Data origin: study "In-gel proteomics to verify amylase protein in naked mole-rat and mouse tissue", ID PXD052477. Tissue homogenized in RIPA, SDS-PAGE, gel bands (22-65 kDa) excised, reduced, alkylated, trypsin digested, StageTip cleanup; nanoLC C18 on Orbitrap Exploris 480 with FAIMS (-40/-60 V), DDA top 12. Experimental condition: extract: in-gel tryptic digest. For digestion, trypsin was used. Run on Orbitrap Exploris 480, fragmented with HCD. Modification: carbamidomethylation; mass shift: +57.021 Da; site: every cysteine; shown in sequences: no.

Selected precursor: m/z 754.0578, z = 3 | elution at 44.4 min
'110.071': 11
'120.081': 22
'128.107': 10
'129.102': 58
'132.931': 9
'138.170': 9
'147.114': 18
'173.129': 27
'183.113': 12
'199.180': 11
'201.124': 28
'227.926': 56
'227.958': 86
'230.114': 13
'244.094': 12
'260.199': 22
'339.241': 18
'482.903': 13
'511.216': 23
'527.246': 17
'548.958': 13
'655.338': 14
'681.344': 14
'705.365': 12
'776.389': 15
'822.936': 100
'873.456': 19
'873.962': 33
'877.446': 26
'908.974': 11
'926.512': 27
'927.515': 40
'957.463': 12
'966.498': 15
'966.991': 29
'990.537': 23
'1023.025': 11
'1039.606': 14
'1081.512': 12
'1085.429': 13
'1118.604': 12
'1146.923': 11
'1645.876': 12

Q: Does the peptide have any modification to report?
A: No, nothing to report.

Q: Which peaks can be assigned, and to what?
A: y1+ at 147.114; y2+ at 260.199; y6+ at 705.365; y7+ at 776.389; y8+ at 877.446; y9+ at 990.537; y10+ at 1118.604; y16++ at 822.936; y17++ at 873.456; y18++ at 908.974; y19++ at 966.498; b2+ at 201.124; y1-H2O+ at 129.102; b2-H2O+ at 183.113; a2+ at 173.129; int. TAG at 230.114; int. PGSGLD at 527.246; y17++ iso1 at 873.962; y19++ iso1 at 966.991

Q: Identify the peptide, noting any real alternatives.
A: VTQDATPGSGLDKITAGLCDLK
Confidence: 0.99

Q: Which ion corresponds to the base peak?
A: Peak at m/z 822.936, assigned y16++: the last 16 residues (PGSGLDKITAGLCDLK), charge 2+.

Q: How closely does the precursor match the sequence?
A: Using the theoretical m/z of 754.0545, one obtains an error of +4.4 ppm.

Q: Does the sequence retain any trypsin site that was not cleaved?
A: 1 missed: after K13.